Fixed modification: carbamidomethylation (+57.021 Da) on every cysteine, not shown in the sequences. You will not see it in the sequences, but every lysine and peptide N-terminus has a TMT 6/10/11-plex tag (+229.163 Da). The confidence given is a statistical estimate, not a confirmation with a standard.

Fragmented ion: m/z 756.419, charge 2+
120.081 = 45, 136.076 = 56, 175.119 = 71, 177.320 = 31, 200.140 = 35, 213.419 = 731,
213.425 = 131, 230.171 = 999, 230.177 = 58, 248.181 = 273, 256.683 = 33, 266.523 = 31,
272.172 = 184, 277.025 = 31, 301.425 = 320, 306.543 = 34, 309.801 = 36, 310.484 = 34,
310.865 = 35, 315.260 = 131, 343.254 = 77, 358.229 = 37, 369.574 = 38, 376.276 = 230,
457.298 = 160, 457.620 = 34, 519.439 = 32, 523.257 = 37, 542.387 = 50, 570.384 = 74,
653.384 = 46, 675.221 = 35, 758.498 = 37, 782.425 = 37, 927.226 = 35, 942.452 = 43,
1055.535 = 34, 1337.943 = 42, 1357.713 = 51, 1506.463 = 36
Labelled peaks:
136.076,imm(Y)
230.171,intact tag
315.260,a1
343.254,b1
376.276,y1
457.298,b2
542.387,a3
570.384,b3
653.384,y3
782.425,y4
942.452,y5
1055.535,y6
Match: INICENYK 99%
Formula: C61[13C]8H112N14[15N]2O19S | Calculated mass: 1510.8219 Da | Explained intensity: 43% | From protein: F-BAR and double SH3 domains protein 2 (Fchsd2, Q3USJ8) | Species: Mus musculus | Observed mass: 1510.823 Da | Order not shown by the fragments: N6-Y7

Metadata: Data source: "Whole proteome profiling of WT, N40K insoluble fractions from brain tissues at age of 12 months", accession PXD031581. Sampled organism(s): Mus musculus. Insoluble proteome of hippocampus from 12-month-old wild-type and N40K transgenic mice (splicing-related Alzheimer's disease model) was profiled to find protein changes in insoluble fractions. Samples were TMT-multiplexed and fractionated by basic pH reverse-phase chromatography before LC-MS/MS. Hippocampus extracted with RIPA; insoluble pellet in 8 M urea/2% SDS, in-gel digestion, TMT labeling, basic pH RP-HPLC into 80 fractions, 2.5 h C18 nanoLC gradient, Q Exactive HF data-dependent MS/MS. Sample conditions: run type: fraction series; material: hippocampus; time: 12 months of age; extract: RIPA-insoluble fraction (8 M urea, 2% SDS); tmt mix: wild type and N40K transgenic; fraction: 15. Enzymatic digestion was performed using trypsin. Note that the data were acquired on Q Exactive HF with HCD fragmentation.